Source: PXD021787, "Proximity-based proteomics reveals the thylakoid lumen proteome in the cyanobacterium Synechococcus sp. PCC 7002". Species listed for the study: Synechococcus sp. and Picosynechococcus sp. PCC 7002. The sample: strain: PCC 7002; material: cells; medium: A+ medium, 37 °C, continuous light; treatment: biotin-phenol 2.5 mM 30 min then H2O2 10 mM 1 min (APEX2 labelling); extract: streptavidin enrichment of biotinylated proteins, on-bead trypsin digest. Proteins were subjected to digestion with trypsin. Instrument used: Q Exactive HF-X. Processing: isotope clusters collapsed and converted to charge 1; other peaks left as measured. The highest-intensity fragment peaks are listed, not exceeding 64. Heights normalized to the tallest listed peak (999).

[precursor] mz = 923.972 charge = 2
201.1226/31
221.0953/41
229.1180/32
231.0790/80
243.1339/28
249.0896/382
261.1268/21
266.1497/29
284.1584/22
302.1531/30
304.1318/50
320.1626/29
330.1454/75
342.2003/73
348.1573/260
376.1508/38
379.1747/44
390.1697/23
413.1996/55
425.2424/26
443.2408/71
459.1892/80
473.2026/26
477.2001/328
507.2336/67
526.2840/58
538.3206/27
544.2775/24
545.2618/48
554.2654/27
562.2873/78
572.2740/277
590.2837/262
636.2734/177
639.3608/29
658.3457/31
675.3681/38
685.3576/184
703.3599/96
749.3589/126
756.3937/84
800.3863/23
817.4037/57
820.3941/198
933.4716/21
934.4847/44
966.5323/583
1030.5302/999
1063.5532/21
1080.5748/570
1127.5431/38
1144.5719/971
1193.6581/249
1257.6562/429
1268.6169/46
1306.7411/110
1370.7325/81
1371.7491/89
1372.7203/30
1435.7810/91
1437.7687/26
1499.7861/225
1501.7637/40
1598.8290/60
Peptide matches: {"M(+15.99)TVELINPIAIEQGM(+15.99)R": "very strong, 99%"}
Mods: oxidation on M1 and oxidation on M15; Molecular formula: C78H135N21O26S2; Calculated mass: 1845.9329 Da; Intensity explained: 90%; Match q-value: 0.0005; Precursor neutral mass: 1845.929 Da; Residues the ladder does not order: M1-T2, G14-R16
Matched peaks:
201.1226 → int TV
221.0953 → a2
229.1180 → int VE
231.0790 → b2-18
243.1339 → int EL
249.0896 → b2
284.1584 → b3-64
320.1626 → a3
330.1454 → b3-18
342.2003 → int VEL
348.1573 → b3
379.1747 → y3
413.1996 → b4-64
459.1892 → b4-18
477.2001 → b4
507.2336 → y4
526.2840 → b5-64
562.2873 → a5
572.2740 → b5-18
590.2837 → b5
636.2734 → y5
675.3681 → a6
685.3576 → b6-18
703.3599 → b6
749.3589 → y6
756.3937 → y7-64
800.3863 → b7-17
817.4037 → b7
820.3941 → y7
933.4716 → y8
966.5323 → y9-64
1030.5302 → y9
1080.5748 → b10-18
1127.5431 → y10-17
1144.5719 → y10
1193.6581 → b11-18
1257.6562 → y11
1306.7411 → y12-64
1370.7325 → y12
1435.7810 → y13-64
1499.7861 → y13